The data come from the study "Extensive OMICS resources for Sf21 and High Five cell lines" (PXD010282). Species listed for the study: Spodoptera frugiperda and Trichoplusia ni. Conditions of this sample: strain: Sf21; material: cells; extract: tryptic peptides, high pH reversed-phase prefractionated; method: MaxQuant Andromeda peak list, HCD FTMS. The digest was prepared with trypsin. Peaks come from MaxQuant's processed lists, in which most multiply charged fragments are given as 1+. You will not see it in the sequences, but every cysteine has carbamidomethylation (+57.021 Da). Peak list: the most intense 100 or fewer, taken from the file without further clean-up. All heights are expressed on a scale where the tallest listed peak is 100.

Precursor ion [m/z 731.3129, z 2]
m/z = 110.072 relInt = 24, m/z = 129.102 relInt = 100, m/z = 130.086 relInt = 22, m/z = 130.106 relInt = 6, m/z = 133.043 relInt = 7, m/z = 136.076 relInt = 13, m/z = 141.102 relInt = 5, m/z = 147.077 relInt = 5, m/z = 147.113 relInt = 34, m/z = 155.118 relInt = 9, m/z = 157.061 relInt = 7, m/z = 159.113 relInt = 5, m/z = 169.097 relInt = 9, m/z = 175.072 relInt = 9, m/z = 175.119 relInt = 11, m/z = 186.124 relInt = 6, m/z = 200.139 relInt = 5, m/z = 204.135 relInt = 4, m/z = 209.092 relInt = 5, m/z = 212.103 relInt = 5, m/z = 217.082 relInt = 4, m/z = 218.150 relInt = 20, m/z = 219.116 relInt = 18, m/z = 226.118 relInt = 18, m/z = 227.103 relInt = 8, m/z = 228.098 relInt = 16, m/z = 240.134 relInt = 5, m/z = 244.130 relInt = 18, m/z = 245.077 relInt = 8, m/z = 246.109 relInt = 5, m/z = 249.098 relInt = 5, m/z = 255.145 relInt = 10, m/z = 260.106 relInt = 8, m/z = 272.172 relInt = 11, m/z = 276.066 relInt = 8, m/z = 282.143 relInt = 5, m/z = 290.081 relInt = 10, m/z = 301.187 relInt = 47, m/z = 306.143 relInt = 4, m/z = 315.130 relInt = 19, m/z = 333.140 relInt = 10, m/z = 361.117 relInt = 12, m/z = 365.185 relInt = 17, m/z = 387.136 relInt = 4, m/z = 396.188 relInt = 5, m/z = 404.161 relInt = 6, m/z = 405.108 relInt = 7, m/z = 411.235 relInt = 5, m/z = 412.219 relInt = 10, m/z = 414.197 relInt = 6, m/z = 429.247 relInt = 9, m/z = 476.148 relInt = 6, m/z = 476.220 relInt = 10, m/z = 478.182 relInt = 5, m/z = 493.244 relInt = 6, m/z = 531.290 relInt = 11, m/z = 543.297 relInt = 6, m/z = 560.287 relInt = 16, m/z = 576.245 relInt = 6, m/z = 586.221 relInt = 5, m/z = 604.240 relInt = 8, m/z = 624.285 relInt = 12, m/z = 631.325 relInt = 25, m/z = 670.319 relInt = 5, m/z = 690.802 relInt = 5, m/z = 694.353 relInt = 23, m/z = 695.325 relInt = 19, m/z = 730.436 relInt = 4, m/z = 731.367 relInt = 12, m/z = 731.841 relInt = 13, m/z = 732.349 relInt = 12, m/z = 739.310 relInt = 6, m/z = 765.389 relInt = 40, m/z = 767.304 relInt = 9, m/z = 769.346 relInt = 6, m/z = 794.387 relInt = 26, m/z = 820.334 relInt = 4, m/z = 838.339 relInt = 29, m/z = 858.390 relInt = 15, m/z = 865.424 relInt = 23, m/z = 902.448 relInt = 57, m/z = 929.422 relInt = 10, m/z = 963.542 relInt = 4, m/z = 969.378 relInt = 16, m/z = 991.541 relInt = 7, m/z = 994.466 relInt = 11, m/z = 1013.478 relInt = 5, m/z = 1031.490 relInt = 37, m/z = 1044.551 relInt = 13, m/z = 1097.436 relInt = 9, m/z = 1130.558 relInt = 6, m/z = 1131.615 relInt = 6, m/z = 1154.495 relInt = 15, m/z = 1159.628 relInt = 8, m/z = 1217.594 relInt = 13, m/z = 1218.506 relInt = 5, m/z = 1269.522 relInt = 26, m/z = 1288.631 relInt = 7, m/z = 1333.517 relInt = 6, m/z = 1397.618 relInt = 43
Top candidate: KDCEAYAMQM[Oxidation]AK
Confidence: secure
Alternative assignments: n/a
Mods: oxidation on M10
Theoretical neutral mass: 1460.6098 Da
Error: +1.0 ppm
Backbone bonds with an ion: 11 of 11
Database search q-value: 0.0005
Annotated peaks: y1-H2O+ at 129.102, y3-CH4SO+ at 301.187, y1+ at 147.113, b7+ at 838.339, y7-CH4SO+ at 794.387, y11-CH4SO+ at 1269.522, y6-CH4SO+ at 631.325, y8-CH4SO+ at 865.424, y1-NH3+ at 130.086, y2+ at 218.150, y6+ at 695.325, b2-H2O+ at 226.118, b2+ at 244.130, y3+ at 365.185, b8+ at 969.378, y5-CH4SO+ at 560.287, y10-CH4SO+ at 1154.495, y7+ at 858.390, immonium Y at 136.076, int CEA at 361.117, y5+ at 624.285, y9-CH4SO+ at 994.466, y8+ at 929.422, y4-NH3+ at 476.220, b6+ at 767.304, b9+ at 1097.436, y4-CH4SO+ at 429.247, b5+ at 604.240, b2-NH3+ at 227.103, int DCE at 405.108, immonium C(cam) at 133.043, a6+ at 739.310, int DCEA at 476.148, y11+ at 1333.517, a5+ at 576.245, y4+ at 493.244, b3+ at 404.161, y1-H2O+ isotope at 130.106, int AMQM[Oxidation] at 478.182, y10+ at 1218.506, y2-H2O+ at 200.139, int AYA at 306.143, b3-NH3+ at 387.136, b7-H2O+ at 820.334